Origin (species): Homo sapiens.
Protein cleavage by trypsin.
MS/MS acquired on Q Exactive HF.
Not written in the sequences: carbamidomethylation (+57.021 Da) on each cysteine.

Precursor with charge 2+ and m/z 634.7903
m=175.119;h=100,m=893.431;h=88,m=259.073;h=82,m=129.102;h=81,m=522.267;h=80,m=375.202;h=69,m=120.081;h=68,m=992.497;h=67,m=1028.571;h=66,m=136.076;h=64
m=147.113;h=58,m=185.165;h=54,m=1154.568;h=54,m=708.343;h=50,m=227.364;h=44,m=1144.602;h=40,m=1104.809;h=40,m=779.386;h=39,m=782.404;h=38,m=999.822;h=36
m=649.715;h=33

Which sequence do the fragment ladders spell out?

The precursor is at m/z 634.7903, its charge is 2+, and its neutral mass is 1267.566 Da.

y ladder as read from the C-terminus, with water plus a proton (19.018) as the base:
y1 175.119: +156.101 = R
y3 375.202: +200.083 = perhaps A + E (order unknown)
y4 522.267: +147.065 = F
y5 708.343: +186.076 = W
y6 779.386: +71.043 = A
y7 893.431: +114.045 = N
y8 992.497: +99.066 = V
How far from the last y ion to MH+? 276.08 = perhaps E + M(+15.99) (order unknown)

From these steps alone: <gap 276.08>VNAWF<gap 200.083>R.

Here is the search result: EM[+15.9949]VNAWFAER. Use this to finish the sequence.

Gap 276.08 -> EM[+15.9949] (276.078)
Gap 200.083 -> AE (200.080)
The peptide's calculated mass is 1267.566 Da.

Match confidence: confident, 99%
Fragment assignments: [(175.119, "y1"), (893.431, "y7"), (259.073, "b2-H2O"), (522.267, "y4"), (375.202, "y3"), (120.081, "imm F"), (992.497, "y8"), (708.343, "y5"), (779.386, "y6")]